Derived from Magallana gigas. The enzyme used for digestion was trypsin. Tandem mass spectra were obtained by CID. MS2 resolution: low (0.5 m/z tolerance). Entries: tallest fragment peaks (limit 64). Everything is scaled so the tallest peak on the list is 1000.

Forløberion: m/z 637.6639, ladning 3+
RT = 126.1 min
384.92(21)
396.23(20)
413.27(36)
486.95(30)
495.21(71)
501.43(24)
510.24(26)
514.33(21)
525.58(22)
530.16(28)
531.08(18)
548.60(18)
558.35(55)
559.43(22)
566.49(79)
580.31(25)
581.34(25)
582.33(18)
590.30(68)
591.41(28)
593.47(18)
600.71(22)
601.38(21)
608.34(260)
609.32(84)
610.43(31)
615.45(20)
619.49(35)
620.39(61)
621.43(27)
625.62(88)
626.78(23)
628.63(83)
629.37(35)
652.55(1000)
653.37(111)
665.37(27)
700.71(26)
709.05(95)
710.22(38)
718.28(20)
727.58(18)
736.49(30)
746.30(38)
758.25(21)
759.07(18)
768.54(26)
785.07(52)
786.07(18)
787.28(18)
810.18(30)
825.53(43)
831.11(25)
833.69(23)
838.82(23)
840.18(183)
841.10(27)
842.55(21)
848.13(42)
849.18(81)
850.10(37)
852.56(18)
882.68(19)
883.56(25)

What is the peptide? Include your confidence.
TMYVIPFSM(+15.99)GPIGGPLSK [99%]

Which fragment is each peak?
396.23 is b3; 495.21 is b4; 501.43 is y5; 558.35 is y6; 559.43 is y6 isotope; 608.34 is b5; 609.32 is b5 isotope; 652.55 is y13++; 709.05 is y14++; 768.54 is y8; 825.53 is y9; 840.18 is y16++

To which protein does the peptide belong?
phosphoenolpyruvate carboxykinase (GTP) (A0A8W8KGE8), residues 148 to 165; number of other genes with the same peptide: 3.

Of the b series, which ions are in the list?
b3, b4 and b5.

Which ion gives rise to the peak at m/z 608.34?
The ion observed at m/z 608.34 is b5. It represents the first 5 residues (TMYVI), charge 1+.

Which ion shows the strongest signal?
m/z: 652.55 | Ion: y13++ | Description: the last 13 residues (PFSMGPIGGPLSK), charge 2+